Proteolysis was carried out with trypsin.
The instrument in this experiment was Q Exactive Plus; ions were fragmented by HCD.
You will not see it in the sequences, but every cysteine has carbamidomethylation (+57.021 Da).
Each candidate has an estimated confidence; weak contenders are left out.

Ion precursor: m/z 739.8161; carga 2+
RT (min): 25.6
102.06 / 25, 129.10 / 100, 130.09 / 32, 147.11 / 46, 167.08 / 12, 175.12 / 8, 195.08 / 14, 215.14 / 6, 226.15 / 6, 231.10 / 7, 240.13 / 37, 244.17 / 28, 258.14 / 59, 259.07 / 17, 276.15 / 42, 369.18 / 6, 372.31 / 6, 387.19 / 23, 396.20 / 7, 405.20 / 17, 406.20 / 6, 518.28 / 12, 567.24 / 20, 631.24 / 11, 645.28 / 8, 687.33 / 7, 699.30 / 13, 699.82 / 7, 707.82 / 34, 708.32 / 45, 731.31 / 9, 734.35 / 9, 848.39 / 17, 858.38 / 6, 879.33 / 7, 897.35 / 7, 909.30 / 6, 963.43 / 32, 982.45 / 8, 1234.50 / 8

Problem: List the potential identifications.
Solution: (pyro)-QM(ox)EKDNSELEEK
Match confidence: firm, 99%

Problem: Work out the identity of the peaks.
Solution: 129.10 y1-H2O; 258.14 y2-H2O; 147.11 y1; 708.32 p-CH4SO^2 isotope; 276.15 y2; 707.82 p-CH4SO^2; 130.09 y1-NH3; 963.43 y8; 102.06 imm E; 387.19 y3-H2O; 567.24 b5-CH4SO; 259.07 b2; 848.39 y7; 405.20 y3; 195.08 b2-CH4SO; 518.28 y4; 631.24 b5; 734.35 y6; 731.31 p-NH3^2; 897.35 b8-CH4SO